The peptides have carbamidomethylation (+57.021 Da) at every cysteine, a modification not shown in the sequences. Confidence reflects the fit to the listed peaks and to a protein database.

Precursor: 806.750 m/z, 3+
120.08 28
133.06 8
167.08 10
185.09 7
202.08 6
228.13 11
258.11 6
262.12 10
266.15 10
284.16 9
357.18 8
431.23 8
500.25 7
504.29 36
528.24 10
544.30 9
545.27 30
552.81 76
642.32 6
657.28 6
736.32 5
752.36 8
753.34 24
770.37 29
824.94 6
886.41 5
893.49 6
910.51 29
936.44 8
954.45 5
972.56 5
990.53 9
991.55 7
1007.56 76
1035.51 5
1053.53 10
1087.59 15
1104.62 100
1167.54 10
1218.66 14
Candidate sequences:
1) LNEQEGVPSVFNPPPSRPLQVN (probable)
Modifications: none
Theoretical neutral mass: 2417.2339 Da
Share of listed intensity explained: 91%
Source protein: FAS-associated factor 2 (FAF2, Q96CS3)
Residues the ladder does not order: L1-N2, Q4-V7, P8-S9, P15-V21
Identified fragments: 120.08 [immonium F]; 133.06 [y1]; 167.08 [internal PS-H2O]; 185.09 [internal PS]; 228.13 [b2]; 258.11 [internal EQ]; 262.12 [internal FN]; 266.15 [internal VPS-H2O]; 284.16 [internal VPS]; 357.18 [b3]; 431.23 [internal PSVF]; 504.29 [y9++]; 544.30 [y10-NH3++]; 545.27 [internal PSVFN]; 552.81 [y10++]; 642.32 [internal PSVFNP]; 752.36 [b7-H2O]; 753.34 [b7-NH3]; 770.37 [b7]; 824.94 [y15++]; 893.49 [y8-NH3]; 910.51 [y8]; 936.44 [b9-H2O]; 954.45 [b9]; 990.53 [y9-NH3]; 1007.56 [y9]; 1035.51 [b10-H2O]; 1053.53 [b10]; 1087.59 [y10-NH3]; 1104.62 [y10]; 1218.66 [y11]

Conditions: Sample organism: Homo sapiens. The data were collected using HCD fragmentation.